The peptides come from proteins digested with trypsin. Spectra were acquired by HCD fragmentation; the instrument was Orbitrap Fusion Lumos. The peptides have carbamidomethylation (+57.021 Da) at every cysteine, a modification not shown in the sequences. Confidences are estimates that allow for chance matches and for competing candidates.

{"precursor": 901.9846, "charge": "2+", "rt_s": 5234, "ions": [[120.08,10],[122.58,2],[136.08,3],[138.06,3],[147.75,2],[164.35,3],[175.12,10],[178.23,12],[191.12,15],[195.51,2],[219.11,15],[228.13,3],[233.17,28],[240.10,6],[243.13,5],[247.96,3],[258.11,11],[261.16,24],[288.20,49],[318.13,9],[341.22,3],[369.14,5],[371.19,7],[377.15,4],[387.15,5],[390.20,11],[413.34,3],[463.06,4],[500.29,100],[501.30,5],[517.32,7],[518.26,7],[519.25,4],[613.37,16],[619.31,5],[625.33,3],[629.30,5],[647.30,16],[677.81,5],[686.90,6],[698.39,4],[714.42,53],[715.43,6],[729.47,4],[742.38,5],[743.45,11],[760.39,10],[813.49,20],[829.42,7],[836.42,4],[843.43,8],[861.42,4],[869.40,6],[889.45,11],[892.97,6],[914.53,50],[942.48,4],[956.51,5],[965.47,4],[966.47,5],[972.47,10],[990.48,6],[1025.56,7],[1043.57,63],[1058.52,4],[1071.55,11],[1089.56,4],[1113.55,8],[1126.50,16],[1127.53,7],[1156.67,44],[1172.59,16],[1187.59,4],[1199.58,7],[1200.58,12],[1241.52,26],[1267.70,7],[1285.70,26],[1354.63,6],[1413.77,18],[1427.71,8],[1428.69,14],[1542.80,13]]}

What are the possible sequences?
FLEQELETVTIPDLR
Posterior probability: 0.99

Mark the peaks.
500.29 = y4+, 1043.57 = y9+, 714.42 = y6+, 914.53 = y8+, 288.20 = y2+, 1156.67 = y10+, 233.17 = a2+, 1285.70 = y11+, 261.16 = b2+, 813.49 = y7+, 1413.77 = y12+, 613.37 = y5+, 647.30 = b5+, 1172.59 = b10-H2O+, 1542.80 = y13+, 1071.55 = b9-H2O+, 258.11 = internal EQ, 390.20 = b3+, 120.08 = imm(F), 972.47 = b8-H2O+, 760.39 = b6+, 175.12 = y1+, 1267.70 = y11-H2O+, 371.19 = internal LEQ, 518.26 = b4+, 1025.56 = y9-H2O+, 892.97 = parent-H2O++, 240.10 = internal EQ-H2O, 990.48 = b8+, 369.14 = internal EQE-H2O, 387.15 = internal EQE, 742.38 = b6-H2O+, 619.31 = a5+, 243.13 = internal LE, 698.39 = y12-H2O++, 1089.56 = b9+

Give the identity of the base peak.
The signal at m/z 500.29 is annotated y4+: the last 4 residues (PDLR), charge 1+.

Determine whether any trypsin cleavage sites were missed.
None were missed.

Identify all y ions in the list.
y1, y2, y4, y5, y6, y7, y8, y9, y10, y11, y12 and y13.